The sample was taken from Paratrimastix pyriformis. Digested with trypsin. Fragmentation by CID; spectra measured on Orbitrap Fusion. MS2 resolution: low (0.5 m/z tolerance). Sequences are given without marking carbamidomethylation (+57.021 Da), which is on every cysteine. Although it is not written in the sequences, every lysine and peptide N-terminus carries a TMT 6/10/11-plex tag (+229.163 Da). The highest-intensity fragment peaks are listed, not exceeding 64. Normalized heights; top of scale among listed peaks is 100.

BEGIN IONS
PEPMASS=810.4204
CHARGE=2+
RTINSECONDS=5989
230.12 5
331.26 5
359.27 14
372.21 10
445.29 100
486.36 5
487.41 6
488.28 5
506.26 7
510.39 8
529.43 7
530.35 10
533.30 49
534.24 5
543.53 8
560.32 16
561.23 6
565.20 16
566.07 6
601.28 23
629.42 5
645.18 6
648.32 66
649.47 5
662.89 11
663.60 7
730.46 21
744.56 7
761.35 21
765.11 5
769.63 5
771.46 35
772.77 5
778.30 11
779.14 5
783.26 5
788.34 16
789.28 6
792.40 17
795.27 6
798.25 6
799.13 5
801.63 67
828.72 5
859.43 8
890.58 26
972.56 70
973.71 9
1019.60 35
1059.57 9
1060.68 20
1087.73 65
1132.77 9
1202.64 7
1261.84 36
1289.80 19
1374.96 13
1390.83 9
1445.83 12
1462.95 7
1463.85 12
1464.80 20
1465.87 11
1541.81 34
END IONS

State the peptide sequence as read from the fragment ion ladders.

At charge 2+, a precursor m/z of 810.4204 gives a neutral mass of 1618.826 Da.

y-ion series, C-terminus onward, starting at 19.018 (water plus a proton):
y? 359.27: +340.25 = a stretch that the mass alone does not identify
y? 601.28: +242.01 = possibly E + L/I, or N + Q
y? 730.46: +129.18 = E
y? 859.43: +128.97 = E
y? 972.56: +113.13 = L/I
y? 1087.73: +115.17 = D
y? 1202.64: +114.91 = D
y? 1289.80: +87.16 = S
The whole peptide (MH+) lies 330.03 above the last y ion, matching T with the terminal +229.16

Take a proton (1.007) as the start and read the b series from the N-terminus:
b1 331.26: +330.25 = T with the terminal +229.16
b3 533.30: +202.04 = possibly A + M, or D + S, or T + T
b4 648.32: +115.02 = D
b5 761.35: +113.03 = L/I
b6 890.58: +129.23 = E
b7 1019.60: +129.02 = E
b8 1132.77: +113.17 = L/I
b9 1261.84: +129.07 = E
b10 1374.96: +113.12 = L/I
b11 1445.83: +70.87 = A
Step from the last b ion to MH+ less water: 155.99 = R

Spectrum assigned to TSDDIEELELAR (calc. 1618.825 Da). The ladders do not distinguish L from I.

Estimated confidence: confident
Fragment matches:
331.26	b1
359.27	y3
533.30	b3
534.24	b3 M+1
601.28	y5
648.32	b4
649.47	b4 M+1
730.46	y6
761.35	b5
801.63	p-H2O²⁺
859.43	y7
890.58	b6
972.56	y8
973.71	y8 M+1
1019.60	b7
1087.73	y9
1132.77	b8
1202.64	y10
1261.84	b9
1289.80	y11
1374.96	b10
1445.83	b11